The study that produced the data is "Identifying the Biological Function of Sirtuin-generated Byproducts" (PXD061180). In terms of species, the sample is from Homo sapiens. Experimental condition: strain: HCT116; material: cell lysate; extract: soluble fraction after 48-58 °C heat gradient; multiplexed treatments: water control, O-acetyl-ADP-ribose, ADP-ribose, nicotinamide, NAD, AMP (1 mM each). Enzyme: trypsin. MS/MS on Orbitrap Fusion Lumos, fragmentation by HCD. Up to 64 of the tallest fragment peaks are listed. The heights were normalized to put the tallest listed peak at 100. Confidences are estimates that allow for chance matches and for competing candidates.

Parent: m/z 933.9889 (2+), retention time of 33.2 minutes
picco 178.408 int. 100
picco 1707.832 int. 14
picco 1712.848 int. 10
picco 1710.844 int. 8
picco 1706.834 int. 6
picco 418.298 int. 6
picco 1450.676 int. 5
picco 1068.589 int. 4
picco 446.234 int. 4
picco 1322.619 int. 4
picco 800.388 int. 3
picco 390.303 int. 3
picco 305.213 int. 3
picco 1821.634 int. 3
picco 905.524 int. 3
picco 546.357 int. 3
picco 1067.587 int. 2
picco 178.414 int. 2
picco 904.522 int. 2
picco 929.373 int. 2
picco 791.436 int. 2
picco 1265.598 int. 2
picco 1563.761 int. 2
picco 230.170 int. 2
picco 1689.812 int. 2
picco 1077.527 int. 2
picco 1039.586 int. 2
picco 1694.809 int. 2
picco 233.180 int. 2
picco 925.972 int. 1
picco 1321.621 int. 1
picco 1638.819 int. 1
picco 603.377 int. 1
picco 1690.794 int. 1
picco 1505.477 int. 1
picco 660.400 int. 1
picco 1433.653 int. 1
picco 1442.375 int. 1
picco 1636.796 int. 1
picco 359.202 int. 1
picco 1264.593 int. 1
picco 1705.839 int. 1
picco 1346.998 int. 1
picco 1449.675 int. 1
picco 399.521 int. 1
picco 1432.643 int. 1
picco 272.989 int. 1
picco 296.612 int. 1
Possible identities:
- [+304.2071]-LQGGMLYPQESPSR (very high, 99%)
Calculated monoisotopic mass: 1865.9630 Da | Precursor error: +0.1 ppm | Matched intensity: 19% | Protein's organism: Homo sapiens
Identified fragments: 418.30 = b1; 446.23 = y4; 800.39 = y7; 390.30 = a1; 305.21 = intact tag; 905.52 = b6 M+1; 546.36 = b2; 1067.59 = b7; 904.52 = b6; 791.44 = b5; 1039.59 = a7; 1321.62 = y12; 603.38 = b3; 660.40 = b4; 1433.65 = y13-17 M+1; 359.20 = y3; 1264.59 = y11; 1449.68 = y13; 1432.64 = y13-17